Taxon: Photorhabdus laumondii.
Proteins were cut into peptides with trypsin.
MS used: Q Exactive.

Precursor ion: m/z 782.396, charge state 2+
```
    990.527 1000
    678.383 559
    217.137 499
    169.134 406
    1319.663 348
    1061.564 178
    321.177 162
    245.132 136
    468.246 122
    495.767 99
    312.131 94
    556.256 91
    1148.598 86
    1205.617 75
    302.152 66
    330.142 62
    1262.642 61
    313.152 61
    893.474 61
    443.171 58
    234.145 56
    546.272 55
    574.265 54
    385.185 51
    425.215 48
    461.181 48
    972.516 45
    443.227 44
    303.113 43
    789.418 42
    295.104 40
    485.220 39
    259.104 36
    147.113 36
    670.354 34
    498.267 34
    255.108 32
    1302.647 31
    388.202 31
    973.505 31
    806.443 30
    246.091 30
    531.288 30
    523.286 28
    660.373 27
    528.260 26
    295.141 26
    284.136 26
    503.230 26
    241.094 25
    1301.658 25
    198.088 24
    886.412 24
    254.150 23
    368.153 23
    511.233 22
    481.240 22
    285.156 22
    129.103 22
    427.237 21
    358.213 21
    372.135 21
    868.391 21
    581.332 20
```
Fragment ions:
m/z 147.11: y1
m/z 234.15: y2
m/z 321.18: y3
m/z 468.25: y4
m/z 581.33: y5
m/z 678.38: y6
m/z 806.44: y7
m/z 893.47: y8
m/z 990.53: y9
m/z 495.77: y9++
m/z 1061.56: y10
m/z 531.29: y10++
m/z 1148.60: y11
m/z 1205.62: y12
m/z 1262.64: y13
m/z 1319.66: y14
m/z 245.13: b2
m/z 302.15: b3
m/z 503.23: b6
m/z 574.27: b7
m/z 886.41: b10
m/z 129.10: y1-H2O
m/z 660.37: y6-H2O
m/z 789.42: y7-NH3
m/z 972.52: y9-H2O
m/z 973.51: y9-NH3
m/z 1301.66: y14-H2O
m/z 485.22: b6-H2O
m/z 556.26: b7-H2O
m/z 868.39: b10-H2O
m/z 217.14: a2
m/z 546.27: a7
m/z 246.09: MGG internal
m/z 259.10: GGGS internal
m/z 295.14: PSQ-H2O internal
m/z 303.11: MGGG internal
m/z 313.15: PSQ internal
m/z 358.21: PLF internal
m/z 523.29: PSQPL internal
m/z 670.35: PSQPLF internal
m/z 1302.65: y14-H2O isotope
Possible identities:
1. LMGGGSAPSQPLFSSK (prob. 0.99)
Modifications: none; Calculated monoisotopic mass: 1562.7763 Da; Matched intensity: 79%; Backbone bonds with an ion: 14 of 15; From protein: UPF0441 protein plu3956 (plu3956, Q7N0D4)